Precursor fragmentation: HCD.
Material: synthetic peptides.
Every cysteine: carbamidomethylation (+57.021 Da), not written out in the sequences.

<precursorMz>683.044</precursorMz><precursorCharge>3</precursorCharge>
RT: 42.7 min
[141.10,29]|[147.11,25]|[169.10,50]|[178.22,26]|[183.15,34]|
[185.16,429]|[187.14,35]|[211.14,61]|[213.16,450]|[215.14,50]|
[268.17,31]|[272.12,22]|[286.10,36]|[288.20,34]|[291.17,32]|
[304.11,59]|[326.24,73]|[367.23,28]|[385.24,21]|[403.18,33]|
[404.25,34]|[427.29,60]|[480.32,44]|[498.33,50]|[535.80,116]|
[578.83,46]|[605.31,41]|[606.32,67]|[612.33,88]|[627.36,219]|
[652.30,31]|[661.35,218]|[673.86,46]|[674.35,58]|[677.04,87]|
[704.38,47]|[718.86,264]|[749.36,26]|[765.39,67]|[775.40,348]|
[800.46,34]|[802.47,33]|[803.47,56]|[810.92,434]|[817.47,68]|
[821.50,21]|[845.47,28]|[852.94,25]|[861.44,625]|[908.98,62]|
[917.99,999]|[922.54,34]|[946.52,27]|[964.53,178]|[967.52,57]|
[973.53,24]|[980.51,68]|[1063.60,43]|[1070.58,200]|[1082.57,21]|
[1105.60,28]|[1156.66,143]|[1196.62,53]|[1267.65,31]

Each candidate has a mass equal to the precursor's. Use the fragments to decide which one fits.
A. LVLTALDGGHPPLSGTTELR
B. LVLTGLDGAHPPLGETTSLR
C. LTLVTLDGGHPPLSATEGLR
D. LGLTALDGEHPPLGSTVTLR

Option A. b and y ion matches: 15 for A, 11 for B, 5 for C and 3 for D.

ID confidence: very strong
Fragment assignments: {"183.15": "int. PL-CO", "185.16": "a_2", "187.14": "int. LT-CO", "211.14": "int. PL", "213.16": "b_2", "215.14": "int. LT", "288.20": "y_2", "326.24": "b_3", "385.24": "int. VLTA", "427.29": "b_4", "480.32": "b_5-H2O", "498.33": "b_5", "535.80": "y_10 2+", "612.33": "y_18 3+", "661.35": "y_13 2+", "677.04": "prec-H2O 3+", "718.86": "y_14 2+", "775.40": "y_15 2+", "810.92": "y_16 2+", "852.94": "y_17-NH3 2+", "861.44": "y_17 2+", "908.98": "y_18-H2O 2+", "917.99": "y_18 2+", "967.52": "y_19 2+", "973.53": "y_9", "1070.58": "y_10"}